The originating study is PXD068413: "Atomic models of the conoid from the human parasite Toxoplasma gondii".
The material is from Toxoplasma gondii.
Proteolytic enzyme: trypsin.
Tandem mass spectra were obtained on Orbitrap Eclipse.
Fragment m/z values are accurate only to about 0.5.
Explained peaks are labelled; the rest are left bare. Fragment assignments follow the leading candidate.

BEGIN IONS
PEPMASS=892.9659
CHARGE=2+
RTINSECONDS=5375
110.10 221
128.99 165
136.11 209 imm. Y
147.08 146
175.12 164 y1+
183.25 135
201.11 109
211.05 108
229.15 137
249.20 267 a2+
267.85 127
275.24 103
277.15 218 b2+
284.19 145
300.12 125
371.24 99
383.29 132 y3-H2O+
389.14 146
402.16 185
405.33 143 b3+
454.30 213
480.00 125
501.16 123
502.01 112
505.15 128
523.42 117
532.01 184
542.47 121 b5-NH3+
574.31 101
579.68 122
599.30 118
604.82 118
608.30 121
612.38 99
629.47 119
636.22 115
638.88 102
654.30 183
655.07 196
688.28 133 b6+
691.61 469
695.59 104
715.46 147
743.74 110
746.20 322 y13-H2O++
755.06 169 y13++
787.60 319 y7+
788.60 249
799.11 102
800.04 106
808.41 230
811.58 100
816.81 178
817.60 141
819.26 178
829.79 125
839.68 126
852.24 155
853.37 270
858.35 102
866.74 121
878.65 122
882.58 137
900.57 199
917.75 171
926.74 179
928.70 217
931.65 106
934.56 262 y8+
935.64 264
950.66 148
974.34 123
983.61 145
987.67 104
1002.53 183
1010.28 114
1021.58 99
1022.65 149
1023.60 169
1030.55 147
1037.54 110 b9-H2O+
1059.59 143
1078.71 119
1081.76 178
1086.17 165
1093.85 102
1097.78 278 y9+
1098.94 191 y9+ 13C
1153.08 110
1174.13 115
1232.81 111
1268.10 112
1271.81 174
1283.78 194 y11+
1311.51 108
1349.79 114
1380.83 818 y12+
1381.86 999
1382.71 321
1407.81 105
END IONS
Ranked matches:
1. IYQPGEYFGEISILR	almost certain, 99%
PTMs: none
Molecular formula: C84H125N19O24
Calculated mass: 1783.9145 Da
Mass error: +1.5 ppm
Neutral mass: 1783.917 Da